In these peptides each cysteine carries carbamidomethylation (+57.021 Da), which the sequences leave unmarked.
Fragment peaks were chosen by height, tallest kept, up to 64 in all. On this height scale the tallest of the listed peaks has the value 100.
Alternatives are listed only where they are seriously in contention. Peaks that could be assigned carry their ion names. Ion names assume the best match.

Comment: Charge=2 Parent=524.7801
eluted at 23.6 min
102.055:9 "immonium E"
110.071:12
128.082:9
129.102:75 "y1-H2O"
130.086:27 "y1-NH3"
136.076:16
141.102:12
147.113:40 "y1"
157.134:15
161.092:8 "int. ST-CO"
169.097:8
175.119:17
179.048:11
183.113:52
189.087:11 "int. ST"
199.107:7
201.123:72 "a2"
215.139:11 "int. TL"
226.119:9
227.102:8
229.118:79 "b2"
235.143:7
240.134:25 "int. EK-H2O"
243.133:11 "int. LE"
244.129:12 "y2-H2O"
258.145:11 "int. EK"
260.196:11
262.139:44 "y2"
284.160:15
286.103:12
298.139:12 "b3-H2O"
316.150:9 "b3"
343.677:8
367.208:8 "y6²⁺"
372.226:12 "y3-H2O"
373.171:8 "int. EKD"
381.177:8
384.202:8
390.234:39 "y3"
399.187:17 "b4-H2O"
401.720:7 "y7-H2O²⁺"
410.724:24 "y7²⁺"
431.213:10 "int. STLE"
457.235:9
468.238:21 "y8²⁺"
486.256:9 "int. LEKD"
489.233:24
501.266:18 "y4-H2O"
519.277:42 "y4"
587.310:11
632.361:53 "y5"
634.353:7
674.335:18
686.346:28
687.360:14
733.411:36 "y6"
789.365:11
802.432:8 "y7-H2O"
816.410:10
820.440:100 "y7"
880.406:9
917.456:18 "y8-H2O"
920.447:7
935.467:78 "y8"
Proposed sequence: LDSTLEKDK
Confidence: 0.99
Modifications: none | Elemental formula: C44H77N11O18 | Calculated mass: 1047.5448 Da | Precursor mass error: +0.8 ppm | Intensity explained: 71% | Cleavages seen: 8 of 8 | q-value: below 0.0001 | Protein's organism: Homo sapiens | Order not fixed by the main ion series: none

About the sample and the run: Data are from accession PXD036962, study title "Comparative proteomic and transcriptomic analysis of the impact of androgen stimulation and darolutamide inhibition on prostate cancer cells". Organism of origin: Homo sapiens. Conditions of this sample: strain: VCaP; material: prostate cancer cell line. Proteins were subjected to digestion with trypsin. The mass spectrometer used was Q Exactive Plus, with HCD as the fragmentation method.